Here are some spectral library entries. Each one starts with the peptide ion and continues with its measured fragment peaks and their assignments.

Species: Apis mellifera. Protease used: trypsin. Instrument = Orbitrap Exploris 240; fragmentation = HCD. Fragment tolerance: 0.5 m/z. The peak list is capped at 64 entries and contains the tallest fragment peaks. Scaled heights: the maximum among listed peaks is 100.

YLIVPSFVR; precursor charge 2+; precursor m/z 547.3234
104.2|6  110.2|10  120.3|39[F immonium]  129.2|11  130.2|18  136.1|89  137.1|7  147.2|18
159.2|11  166.2|7  169.2|10  173.2|9  175.2|27[y1+]  183.2|12  185.2|27  186.2|7
187.2|16  197.2|8  199.3|12  201.2|7  213.2|16  215.2|8  217.2|9  221.2|9
227.2|10  235.2|25  236.2|15  243.2|7  245.2|9  249.3|100[a2+]  250.2|12  257.2|12[y2-NH3+]
258.2|11  259.2|15[b2-H2O+]  261.2|7  263.2|7  275.3|8  277.2|87[b2+]  278.2|15  287.2|8
298.2|7  303.2|14[y5++]  310.3|7  314.2|8  332.2|12  341.3|10  345.2|8  390.3|15[b3+]
391.3|8  403.4|7[y3-H2O+]  419.2|26  431.3|10  434.3|16  508.3|9[y4+]  519.3|6  529.3|11
530.3|7  588.4|17[y5-NH3+]  605.4|91[y5+]  606.4|27[y5+ iso1]  704.5|42[y6+]  705.4|16[y6+ iso1]  817.6|60[y7+]  818.5|28[y7+ iso1]
Conf.: very high, 99%

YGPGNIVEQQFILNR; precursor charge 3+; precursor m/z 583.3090
136.2|31[Y immonium]  175.2|37[y1+]  185.2|12  191.2|13  199.2|13  201.2|13  207.2|15  212.1|12
213.2|11  219.2|50  227.2|11  228.2|12  229.2|19  233.2|21  235.2|29  240.2|45
241.2|13  255.1|11  257.2|11  258.2|16  261.2|12  269.2|23  272.2|21[y2-NH3+]  289.2|35[y2+]
321.2|11  326.2|13  327.2|11  351.2|12[b7++]  354.3|16  357.2|11[b4-H2O+]  366.2|21  368.2|21
369.2|12  382.2|16  385.3|16[y3-NH3+]  386.3|11  387.2|10  402.3|93[y3+]  403.3|23[y3+ iso1]  422.2|12
439.3|14  444.3|13  472.2|31[b5-NH3+]  489.3|19[b5+]  498.3|13  515.4|91[y4+]  516.4|24[y4+ iso1]  557.3|28
565.3|11  574.3|14  586.3|11  602.4|34[b6+]  603.4|13[b6+ iso1]  662.4|100[y5+]  663.4|38[y5+ iso1]  684.4|19
701.4|13[b7+]  773.4|14  790.5|34[y6+]  791.5|18[y6+ iso1]  901.6|13[y7-NH3+]  918.6|12[y7+]  1047.7|11[y8+]  1048.7|10
Conf.: very high, 99%